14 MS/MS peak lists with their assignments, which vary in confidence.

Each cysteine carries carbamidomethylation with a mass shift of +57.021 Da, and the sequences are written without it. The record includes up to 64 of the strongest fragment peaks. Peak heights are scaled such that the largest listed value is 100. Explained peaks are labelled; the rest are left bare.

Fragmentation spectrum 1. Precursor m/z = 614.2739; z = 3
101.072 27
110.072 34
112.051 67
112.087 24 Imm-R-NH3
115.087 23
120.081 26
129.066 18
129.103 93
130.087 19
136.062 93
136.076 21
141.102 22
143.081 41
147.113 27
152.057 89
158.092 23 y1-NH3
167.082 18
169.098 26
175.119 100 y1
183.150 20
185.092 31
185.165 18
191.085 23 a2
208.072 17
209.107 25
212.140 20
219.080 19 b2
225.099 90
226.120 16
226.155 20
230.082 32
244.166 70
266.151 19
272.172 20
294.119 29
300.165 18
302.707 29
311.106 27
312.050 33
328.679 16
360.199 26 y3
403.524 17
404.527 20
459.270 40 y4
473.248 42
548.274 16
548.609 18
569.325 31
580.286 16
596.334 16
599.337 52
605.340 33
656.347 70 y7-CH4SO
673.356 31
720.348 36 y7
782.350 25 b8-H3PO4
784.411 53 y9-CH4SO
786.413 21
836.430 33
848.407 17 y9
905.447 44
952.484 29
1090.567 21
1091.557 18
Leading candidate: SMTNT[Phospho]PPALGAGGM[Oxidation]VNAR
Estimated confidence: 0.80
Close rivals: SMT[Phospho]NTPPALGAGGM[Oxidation]VNAR - 0.10

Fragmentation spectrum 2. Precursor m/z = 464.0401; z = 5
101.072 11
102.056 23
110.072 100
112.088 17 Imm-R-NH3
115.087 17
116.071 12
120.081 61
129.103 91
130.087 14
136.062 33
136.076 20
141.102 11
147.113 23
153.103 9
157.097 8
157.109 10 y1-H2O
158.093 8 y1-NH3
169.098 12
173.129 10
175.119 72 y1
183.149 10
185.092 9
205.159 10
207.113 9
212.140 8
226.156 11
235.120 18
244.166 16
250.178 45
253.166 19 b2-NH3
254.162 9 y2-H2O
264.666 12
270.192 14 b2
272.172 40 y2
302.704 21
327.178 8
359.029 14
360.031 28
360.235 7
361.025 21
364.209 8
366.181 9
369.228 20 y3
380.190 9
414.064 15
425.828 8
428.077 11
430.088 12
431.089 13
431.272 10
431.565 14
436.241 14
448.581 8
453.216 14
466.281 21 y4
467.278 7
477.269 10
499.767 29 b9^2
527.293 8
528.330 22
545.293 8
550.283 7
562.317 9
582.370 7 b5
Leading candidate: IRPSKVDSDLDSIRST[Phospho]PPPR
Estimated confidence: 0.30
Close rivals: IRPSKVDSDLDS[Phospho]IRSTPPPR - 0.30; IRPSKVDS[Phospho]DLDSIRSTPPPR - 0.15; IRPSKVDSDLDSIRS[Phospho]TPPPR - 0.10

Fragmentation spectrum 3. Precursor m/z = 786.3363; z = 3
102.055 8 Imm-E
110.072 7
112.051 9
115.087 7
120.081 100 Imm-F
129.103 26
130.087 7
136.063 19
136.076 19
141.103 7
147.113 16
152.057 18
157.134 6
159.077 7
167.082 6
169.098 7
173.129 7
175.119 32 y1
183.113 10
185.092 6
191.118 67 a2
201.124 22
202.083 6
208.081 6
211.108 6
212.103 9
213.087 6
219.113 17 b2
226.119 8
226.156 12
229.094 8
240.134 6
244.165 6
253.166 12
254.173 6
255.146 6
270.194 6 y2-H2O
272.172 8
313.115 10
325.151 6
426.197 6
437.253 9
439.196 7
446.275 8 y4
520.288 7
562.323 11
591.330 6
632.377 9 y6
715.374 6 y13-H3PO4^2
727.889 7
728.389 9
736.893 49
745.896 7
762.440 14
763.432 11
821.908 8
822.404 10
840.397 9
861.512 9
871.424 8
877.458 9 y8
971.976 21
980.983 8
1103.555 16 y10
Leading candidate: AFGGS[Phospho]VSSGSRT[Phospho]PENMSVASLR
Estimated confidence: 0.20
Close rivals: AFGGSVS[Phospho]SGSRT[Phospho]PENMSVASLR - 0.15; AFGGSVSS[Phospho]GSRT[Phospho]PENMSVASLR - 0.10; AFGGS[Phospho]VS[Phospho]SGSRTPENMSVASLR - 0.10

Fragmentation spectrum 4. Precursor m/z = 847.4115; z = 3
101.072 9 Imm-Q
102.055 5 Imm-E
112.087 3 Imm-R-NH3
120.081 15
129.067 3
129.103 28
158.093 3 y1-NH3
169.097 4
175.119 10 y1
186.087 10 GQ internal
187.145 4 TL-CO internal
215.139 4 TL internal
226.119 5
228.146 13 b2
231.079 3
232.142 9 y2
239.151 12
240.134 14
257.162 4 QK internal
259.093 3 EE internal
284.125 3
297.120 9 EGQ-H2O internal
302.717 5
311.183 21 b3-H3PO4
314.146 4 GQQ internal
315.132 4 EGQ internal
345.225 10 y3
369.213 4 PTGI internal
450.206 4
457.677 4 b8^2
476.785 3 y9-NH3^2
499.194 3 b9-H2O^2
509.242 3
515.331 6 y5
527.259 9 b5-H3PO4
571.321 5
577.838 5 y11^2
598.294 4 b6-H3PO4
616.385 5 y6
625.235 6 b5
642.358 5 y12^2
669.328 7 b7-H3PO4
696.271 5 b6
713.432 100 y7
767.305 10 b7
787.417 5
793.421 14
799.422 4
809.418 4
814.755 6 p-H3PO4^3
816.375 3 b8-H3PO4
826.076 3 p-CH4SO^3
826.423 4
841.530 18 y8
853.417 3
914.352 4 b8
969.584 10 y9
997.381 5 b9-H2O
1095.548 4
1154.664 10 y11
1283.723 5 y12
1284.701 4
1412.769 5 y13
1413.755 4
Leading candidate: RAT[Phospho]TDAAM[Oxidation]TLEEGQQKPTGILGR
Estimated confidence: 0.75
Close rivals: RATT[Phospho]DAAM[Oxidation]TLEEGQQKPTGILGR - 0.20

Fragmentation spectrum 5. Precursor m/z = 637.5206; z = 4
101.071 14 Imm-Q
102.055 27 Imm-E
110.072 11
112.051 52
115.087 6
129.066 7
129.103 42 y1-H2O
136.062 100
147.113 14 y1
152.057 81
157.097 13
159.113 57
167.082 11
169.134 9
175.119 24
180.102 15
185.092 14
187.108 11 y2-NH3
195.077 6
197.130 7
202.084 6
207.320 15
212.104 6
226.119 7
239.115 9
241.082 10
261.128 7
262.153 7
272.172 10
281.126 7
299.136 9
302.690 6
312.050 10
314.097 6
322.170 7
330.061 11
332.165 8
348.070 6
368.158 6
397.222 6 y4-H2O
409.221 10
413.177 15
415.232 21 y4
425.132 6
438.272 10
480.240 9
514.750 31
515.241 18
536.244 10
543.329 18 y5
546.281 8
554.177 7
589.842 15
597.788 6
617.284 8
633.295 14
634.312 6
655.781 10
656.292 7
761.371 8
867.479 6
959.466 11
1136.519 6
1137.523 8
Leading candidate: KLMAAT[Phospho]QEESDEEM[Oxidation]EDAKPNGK
Estimated confidence: 0.30
Close rivals: KLMAATQEES[Phospho]DEEM[Oxidation]EDAKPNGK - 0.20; KLM[Oxidation]AAT[Phospho]QEESDEEMEDAKPNGK - 0.10

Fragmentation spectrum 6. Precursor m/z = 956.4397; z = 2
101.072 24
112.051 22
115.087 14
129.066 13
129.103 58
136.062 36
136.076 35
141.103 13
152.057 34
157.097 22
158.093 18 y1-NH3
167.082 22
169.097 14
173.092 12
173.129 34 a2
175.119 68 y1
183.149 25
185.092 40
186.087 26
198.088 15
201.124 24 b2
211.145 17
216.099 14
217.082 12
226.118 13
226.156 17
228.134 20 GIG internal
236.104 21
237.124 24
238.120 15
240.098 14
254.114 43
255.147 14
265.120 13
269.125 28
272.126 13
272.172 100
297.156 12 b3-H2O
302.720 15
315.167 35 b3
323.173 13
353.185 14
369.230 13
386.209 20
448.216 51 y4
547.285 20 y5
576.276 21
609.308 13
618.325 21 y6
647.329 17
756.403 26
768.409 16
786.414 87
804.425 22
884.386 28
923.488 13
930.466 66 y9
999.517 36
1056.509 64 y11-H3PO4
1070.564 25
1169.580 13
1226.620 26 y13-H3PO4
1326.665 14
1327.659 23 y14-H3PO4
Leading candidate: SLNATTGIGS[Phospho]PNTAVGSER
Estimated confidence: 0.99

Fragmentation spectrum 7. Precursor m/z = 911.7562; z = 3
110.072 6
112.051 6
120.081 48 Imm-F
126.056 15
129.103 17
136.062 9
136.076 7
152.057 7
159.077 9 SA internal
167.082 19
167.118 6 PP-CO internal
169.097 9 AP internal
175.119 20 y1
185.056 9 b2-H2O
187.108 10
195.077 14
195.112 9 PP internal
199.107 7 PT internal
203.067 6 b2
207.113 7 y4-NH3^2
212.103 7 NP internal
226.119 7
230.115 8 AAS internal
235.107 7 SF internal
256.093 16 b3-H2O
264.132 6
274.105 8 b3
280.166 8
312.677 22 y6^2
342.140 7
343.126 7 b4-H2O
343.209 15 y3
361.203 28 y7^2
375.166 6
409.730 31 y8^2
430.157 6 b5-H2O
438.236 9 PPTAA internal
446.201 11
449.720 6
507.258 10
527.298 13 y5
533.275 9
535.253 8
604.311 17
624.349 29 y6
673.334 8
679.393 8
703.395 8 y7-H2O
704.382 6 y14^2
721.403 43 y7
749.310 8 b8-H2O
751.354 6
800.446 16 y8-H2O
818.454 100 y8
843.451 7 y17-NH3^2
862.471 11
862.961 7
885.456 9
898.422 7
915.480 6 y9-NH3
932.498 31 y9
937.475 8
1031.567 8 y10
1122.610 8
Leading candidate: DSASSFTAPS[Phospho]PPTAASFVNPPPPSPAR
Estimated confidence: 0.40
Close rivals: DSASSFTAPSPPTAAS[Phospho]FVNPPPPSPAR - 0.25; DSASSFT[Phospho]APSPPTAASFVNPPPPSPAR - 0.10; DSASSFTAPSPPT[Phospho]AASFVNPPPPSPAR - 0.05

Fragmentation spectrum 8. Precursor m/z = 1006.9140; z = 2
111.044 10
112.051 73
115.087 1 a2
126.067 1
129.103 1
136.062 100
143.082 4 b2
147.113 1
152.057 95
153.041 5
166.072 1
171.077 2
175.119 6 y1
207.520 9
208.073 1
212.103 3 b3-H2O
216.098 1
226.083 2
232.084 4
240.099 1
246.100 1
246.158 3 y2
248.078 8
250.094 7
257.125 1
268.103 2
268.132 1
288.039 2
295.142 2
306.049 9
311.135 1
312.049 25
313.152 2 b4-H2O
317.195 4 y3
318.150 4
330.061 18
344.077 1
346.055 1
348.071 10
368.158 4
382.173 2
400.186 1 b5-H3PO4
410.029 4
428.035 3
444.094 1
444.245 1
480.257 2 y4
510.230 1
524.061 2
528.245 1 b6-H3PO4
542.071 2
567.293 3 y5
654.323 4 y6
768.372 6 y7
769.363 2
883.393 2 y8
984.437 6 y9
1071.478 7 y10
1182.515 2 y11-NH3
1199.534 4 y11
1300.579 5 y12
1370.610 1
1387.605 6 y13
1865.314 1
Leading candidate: AASTS[Phospho]QSTQSTDNSSYAAR
Estimated confidence: 0.40
Close rivals: AAS[Phospho]TSQSTQSTDNSSYAAR - 0.25; AAST[Phospho]SQSTQSTDNSSYAAR - 0.20

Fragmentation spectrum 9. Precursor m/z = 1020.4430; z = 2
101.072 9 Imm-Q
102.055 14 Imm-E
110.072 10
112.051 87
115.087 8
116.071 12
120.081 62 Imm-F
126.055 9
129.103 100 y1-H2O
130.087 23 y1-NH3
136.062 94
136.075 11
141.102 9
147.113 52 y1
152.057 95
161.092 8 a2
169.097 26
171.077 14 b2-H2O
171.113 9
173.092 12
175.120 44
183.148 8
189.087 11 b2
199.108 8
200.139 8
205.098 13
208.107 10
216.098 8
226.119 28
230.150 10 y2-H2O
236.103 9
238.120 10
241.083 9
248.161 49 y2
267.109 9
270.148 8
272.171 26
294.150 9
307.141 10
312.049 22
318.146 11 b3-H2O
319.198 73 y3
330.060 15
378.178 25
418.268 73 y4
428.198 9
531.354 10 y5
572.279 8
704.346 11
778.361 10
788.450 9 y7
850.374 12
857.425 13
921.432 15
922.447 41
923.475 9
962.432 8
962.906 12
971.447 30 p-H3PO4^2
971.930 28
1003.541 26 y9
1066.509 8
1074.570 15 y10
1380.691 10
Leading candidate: STFGAS[Phospho]S[Phospho]PAASQQEIVATK
Estimated confidence: 0.85
Close rivals: S[Phospho]TFGASS[Phospho]PAASQQEIVATK - 0.05

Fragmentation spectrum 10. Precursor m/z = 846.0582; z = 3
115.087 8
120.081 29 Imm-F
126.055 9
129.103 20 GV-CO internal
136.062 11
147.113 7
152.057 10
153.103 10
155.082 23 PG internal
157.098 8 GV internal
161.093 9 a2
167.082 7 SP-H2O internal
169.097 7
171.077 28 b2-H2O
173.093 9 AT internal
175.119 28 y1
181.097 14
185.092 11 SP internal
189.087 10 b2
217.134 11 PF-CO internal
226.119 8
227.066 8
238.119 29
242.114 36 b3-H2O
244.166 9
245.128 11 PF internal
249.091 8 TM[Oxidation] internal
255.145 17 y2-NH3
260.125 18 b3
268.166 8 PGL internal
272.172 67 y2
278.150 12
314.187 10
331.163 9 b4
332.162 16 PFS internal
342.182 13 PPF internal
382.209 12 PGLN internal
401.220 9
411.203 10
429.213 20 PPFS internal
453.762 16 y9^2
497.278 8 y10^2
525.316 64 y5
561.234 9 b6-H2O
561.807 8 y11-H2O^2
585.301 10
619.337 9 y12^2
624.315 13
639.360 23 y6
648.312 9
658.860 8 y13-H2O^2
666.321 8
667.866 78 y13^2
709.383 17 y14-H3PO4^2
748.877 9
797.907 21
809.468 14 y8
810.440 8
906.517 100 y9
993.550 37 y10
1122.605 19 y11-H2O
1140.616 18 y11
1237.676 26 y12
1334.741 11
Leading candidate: TSAATM[Oxidation]SSNPGT[Phospho]PPFSPGLNPGVPR
Estimated confidence: 0.70
Close rivals: TSAATM[Oxidation]SS[Phospho]NPGTPPFSPGLNPGVPR - 0.15; TSAATM[Oxidation]S[Phospho]SNPGTPPFSPGLNPGVPR - 0.10

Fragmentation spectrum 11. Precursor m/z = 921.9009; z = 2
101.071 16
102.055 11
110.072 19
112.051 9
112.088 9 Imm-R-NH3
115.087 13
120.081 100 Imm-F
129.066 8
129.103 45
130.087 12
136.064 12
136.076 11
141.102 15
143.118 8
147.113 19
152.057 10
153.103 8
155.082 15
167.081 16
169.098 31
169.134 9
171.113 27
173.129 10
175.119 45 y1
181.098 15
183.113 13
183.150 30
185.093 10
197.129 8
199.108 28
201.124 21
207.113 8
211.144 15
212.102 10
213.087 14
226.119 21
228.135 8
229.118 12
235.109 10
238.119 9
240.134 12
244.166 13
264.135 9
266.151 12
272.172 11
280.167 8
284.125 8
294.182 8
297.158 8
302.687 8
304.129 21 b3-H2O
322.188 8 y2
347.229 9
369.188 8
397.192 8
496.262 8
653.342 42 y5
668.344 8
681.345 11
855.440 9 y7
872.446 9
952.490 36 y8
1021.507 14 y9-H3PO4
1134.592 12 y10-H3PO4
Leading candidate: SSFSSDLS[Phospho]PTTPFSFR
Estimated confidence: 0.90

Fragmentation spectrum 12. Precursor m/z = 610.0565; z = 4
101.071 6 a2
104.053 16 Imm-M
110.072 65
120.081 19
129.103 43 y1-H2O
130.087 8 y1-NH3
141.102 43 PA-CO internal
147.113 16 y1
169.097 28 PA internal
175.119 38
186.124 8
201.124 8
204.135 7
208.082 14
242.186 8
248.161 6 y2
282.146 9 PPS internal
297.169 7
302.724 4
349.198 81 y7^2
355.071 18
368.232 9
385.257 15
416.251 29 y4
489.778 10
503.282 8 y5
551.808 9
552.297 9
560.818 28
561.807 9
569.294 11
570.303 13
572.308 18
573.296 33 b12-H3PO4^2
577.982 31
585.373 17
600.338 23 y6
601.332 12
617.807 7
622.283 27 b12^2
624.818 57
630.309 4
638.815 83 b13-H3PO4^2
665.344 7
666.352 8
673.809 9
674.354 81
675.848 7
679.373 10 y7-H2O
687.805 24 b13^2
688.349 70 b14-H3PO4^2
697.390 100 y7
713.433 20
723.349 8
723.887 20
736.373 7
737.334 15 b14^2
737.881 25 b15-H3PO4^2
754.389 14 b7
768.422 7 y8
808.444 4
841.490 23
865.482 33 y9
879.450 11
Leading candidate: AGSRERPS[Phospho]PPAGMVVPAPPSPATK
Estimated confidence: 0.90
Close rivals: AGS[Phospho]RERPSPPAGMVVPAPPSPATK - 0.10

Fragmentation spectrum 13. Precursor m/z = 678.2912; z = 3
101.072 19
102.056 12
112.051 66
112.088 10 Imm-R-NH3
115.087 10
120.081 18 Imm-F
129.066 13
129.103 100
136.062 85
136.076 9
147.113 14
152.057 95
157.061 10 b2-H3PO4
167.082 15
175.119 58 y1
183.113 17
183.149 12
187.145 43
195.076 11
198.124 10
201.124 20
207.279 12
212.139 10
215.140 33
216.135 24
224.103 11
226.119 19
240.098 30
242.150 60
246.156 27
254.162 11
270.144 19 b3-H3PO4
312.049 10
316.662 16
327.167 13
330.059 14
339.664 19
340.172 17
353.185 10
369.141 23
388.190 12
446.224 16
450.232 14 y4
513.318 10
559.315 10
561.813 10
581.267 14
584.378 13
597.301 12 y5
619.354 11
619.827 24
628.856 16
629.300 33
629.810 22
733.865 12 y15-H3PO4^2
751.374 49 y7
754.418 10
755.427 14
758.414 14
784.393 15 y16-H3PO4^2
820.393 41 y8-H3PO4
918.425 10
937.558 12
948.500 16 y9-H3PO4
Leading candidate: SS[Phospho]LTSGSSSIKS[Phospho]PGFSTSR
Estimated confidence: 0.50
Close rivals: S[Phospho]SLTSGSSSIKS[Phospho]PGFSTSR - 0.45

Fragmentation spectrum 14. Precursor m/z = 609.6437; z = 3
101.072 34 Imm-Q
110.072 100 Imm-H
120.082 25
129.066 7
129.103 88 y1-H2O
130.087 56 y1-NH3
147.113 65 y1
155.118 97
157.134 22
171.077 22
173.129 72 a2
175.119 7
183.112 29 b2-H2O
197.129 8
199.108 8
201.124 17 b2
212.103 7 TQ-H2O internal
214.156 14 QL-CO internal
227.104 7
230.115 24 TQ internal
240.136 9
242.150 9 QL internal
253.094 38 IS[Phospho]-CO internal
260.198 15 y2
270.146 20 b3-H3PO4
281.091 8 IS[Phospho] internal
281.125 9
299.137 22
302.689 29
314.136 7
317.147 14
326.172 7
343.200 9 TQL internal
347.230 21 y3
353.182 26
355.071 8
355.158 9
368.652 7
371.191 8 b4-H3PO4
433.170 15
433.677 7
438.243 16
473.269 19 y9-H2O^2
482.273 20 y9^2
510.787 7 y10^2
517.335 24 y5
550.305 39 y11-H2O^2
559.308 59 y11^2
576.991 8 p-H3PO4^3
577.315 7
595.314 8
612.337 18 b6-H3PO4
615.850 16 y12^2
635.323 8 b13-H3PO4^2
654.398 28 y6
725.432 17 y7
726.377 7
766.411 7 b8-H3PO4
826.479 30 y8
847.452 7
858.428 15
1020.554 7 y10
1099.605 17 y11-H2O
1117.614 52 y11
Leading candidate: SIS[Phospho]TQLPGHTAHGLSLK
Estimated confidence: 0.50
Close rivals: S[Phospho]ISTQLPGHTAHGLSLK - 0.40; SIST[Phospho]QLPGHTAHGLSLK - 0.05

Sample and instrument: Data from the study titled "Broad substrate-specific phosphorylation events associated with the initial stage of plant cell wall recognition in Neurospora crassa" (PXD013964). The sample originates from Neurospora crassa. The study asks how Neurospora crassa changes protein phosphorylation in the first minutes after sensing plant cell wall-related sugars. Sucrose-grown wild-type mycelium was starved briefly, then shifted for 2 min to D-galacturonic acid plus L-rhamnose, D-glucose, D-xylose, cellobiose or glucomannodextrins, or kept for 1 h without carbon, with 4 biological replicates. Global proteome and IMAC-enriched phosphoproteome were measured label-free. Proteins were subjected to digestion with trypsin. What were the spectra measured on? Q Exactive.